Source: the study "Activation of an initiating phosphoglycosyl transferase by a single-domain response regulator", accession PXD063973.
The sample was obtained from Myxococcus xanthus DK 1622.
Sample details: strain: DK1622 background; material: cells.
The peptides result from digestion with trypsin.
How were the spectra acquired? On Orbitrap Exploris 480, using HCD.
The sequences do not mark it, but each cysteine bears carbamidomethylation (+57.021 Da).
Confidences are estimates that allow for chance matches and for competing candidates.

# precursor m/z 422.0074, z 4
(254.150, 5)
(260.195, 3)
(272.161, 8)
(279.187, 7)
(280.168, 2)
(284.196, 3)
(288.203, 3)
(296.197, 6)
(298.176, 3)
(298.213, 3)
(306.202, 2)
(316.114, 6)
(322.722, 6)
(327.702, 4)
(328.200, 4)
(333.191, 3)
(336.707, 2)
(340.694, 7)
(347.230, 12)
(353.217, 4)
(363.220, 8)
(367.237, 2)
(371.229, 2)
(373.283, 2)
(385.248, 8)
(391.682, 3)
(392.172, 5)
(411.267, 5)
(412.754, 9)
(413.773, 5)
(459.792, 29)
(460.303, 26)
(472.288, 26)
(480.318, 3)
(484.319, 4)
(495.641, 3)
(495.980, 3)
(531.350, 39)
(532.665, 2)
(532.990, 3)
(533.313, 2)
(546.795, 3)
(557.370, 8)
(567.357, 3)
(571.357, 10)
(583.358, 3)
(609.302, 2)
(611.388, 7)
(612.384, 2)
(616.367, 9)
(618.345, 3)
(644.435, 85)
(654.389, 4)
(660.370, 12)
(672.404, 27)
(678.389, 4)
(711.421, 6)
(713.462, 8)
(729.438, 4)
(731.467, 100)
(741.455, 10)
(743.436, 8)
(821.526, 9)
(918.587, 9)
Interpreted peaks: 260.195 = y2 +LK | 373.283 = y3 +L | 611.388 = y5 +HT | 306.202 = y5 2+ | 821.526 = y7 +PI | 411.267 = y7 2+ | 918.587 = y8 +P | 459.792 = y8 2+ | 495.641 = y13 3+ | 316.114 = b3 +AED
ID: AEDLKPLPPIHTLLK
Confidence in the match: medium, 65%
Alternative assignments: none of these [very low, 35%]
Neutral mass: 1684.000 Da